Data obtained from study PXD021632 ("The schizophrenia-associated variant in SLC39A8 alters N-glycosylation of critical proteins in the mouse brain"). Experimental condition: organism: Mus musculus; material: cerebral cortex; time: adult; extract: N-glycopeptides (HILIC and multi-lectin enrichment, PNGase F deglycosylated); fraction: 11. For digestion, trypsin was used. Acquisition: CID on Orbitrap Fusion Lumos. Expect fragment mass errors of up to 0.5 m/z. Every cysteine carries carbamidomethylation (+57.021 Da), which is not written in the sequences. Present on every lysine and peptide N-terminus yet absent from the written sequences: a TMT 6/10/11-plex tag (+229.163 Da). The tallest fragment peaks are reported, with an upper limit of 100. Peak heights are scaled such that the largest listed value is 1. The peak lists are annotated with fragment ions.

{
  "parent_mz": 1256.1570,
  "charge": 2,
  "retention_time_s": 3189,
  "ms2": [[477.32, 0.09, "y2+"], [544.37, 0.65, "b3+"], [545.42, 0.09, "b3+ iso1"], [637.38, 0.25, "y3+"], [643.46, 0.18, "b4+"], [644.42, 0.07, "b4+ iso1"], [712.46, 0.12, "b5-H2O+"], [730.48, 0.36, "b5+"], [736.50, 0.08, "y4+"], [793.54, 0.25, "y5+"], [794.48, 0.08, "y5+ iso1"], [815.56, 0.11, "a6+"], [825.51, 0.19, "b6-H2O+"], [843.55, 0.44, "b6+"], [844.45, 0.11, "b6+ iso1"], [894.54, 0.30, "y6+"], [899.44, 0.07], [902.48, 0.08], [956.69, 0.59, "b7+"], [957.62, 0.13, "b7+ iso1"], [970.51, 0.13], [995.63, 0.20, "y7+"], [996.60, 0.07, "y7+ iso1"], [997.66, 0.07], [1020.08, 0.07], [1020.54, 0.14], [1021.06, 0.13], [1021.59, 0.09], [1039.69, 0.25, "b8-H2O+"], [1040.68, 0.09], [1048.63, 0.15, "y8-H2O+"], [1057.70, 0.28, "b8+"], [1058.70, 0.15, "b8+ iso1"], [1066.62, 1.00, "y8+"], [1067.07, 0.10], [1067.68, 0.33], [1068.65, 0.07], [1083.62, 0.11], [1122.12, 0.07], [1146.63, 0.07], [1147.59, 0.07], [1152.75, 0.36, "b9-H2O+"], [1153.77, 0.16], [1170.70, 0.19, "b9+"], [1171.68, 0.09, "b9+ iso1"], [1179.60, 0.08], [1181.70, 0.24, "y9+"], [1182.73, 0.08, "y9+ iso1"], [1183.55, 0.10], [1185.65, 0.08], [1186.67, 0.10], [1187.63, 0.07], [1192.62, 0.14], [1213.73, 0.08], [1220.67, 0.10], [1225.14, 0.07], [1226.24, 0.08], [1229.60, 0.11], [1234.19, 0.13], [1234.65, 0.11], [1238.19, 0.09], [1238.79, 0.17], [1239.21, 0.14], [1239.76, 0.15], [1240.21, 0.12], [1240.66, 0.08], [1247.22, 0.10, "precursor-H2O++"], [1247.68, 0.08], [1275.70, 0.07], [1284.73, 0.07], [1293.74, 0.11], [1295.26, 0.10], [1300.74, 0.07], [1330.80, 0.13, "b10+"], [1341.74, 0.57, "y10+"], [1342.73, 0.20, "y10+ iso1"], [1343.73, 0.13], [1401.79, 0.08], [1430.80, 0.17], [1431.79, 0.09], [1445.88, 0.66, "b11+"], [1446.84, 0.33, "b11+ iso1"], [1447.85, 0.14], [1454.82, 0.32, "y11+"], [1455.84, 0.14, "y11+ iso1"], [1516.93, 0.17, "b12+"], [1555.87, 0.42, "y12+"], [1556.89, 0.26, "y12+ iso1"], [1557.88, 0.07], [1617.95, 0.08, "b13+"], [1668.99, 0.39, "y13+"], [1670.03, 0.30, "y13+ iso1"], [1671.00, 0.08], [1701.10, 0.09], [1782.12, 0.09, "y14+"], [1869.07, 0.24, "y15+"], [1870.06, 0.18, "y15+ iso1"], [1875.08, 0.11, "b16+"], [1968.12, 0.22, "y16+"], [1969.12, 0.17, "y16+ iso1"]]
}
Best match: AQN[+0.9840]VSILTLCDATTGVCTK [fair, 80%] / AQ[+0.9840]NVSILTLCDATTGVCTK [speculative, 15%]
The doubt is over which residue is modified.
Measured neutral mass: 2510.299 Da